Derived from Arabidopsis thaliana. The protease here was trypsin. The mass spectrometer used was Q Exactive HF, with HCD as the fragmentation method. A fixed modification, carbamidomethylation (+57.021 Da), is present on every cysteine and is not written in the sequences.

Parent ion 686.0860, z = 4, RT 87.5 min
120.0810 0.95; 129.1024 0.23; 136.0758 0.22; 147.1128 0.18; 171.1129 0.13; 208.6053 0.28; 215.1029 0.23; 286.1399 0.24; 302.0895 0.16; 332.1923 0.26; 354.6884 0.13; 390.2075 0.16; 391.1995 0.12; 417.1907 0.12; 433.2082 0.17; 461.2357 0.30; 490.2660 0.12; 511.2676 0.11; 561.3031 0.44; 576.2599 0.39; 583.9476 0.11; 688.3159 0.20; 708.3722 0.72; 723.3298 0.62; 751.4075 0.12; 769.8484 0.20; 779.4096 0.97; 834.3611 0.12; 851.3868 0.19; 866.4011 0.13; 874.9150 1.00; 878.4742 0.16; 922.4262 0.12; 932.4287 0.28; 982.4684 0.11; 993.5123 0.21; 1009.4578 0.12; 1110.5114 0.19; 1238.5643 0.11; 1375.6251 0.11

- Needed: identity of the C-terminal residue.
  Lysine [K].

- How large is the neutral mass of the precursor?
  (m/z − 1.00728) × 4 = 2740.315 Da.

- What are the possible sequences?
  KFDVAFAVDPLYHQTSAQFDEGGAK, 99%

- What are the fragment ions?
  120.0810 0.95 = imm F; 129.1024 0.23 = y1-H2O; 136.0758 0.22 = imm Y; 147.1128 0.18 = y1; 171.1129 0.13 = internal-VA; 208.6053 0.28 = unassigned; 215.1029 0.23 = internal-DV; 286.1399 0.24 = internal-DVA; 302.0895 0.16 = unassigned; 332.1923 0.26 = y4; 354.6884 0.13 = b6 2+; 390.2075 0.16 = b7 2+; 391.1995 0.12 = b3; 417.1907 0.12 = y8-H2O 2+; 433.2082 0.17 = internal-FDVA; 461.2357 0.30 = y5; 490.2660 0.12 = b4; 511.2676 0.11 = internal-PLYH; 561.3031 0.44 = b5; 576.2599 0.39 = y6; 583.9476 0.11 = unassigned; 688.3159 0.20 = y13 2+; 708.3722 0.72 = b6; 723.3298 0.62 = y7; 751.4075 0.12 = unassigned; 769.8484 0.20 = y14 2+; 779.4096 0.97 = b7; 834.3611 0.12 = y8-NH3; 851.3868 0.19 = y8; 866.4011 0.13 = y16-NH3 2+; 874.9150 1.00 = y16 2+; 878.4742 0.16 = b8; 922.4262 0.12 = y9; 932.4287 0.28 = y17 2+; 982.4684 0.11 = unassigned; 993.5123 0.21 = b9; 1009.4578 0.12 = y10; 1110.5114 0.19 = y11; 1238.5643 0.11 = y12; 1375.6251 0.11 = y13

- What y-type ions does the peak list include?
  y1, y4, y5, y6, y7, y8, y9, y10, y11, y12, y13, y14, y16 and y17.

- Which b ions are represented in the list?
  b3, b4, b5, b6, b7, b8 and b9.

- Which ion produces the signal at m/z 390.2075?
  The m/z 390.2075 peak is b7 2+, meaning the first 7 residues (KFDVAFA), charge 2+.